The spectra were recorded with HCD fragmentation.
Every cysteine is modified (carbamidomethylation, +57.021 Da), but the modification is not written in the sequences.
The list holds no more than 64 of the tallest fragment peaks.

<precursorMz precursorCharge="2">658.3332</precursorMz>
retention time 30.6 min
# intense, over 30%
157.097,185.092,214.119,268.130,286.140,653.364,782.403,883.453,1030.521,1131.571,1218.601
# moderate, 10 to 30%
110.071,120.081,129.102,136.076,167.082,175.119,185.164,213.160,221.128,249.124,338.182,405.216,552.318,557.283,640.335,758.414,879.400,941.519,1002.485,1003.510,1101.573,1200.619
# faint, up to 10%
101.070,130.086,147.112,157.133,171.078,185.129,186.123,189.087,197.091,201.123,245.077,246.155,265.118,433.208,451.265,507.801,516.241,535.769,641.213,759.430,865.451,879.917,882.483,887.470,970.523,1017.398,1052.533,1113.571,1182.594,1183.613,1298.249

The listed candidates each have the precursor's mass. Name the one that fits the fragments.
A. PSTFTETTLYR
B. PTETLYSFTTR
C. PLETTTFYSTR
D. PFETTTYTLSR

Option A, PSTFTETTLYR.

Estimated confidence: firm
Identified fragments:
- 175.119: y1
- 338.182: y2
- 451.265: y3
- 552.318: y4
- 653.364: y5
- 782.403: y6
- 883.453: y7
- 1030.521: y8
- 1131.571: y9
- 1218.601: y10
- 185.092: b2
- 286.140: b3
- 433.208: b4
- 557.283: y9-H2O 2+
- 167.082: b2-H2O
- 268.130: b3-H2O
- 516.241: b5-H2O
- 157.097: a2
- 405.216: a4
- 171.078: internal ST-H2O
- 189.087: internal ST
- 221.128: internal TF-CO
- 249.124: internal TF
- 120.081: imm. F
- 136.076: imm. Y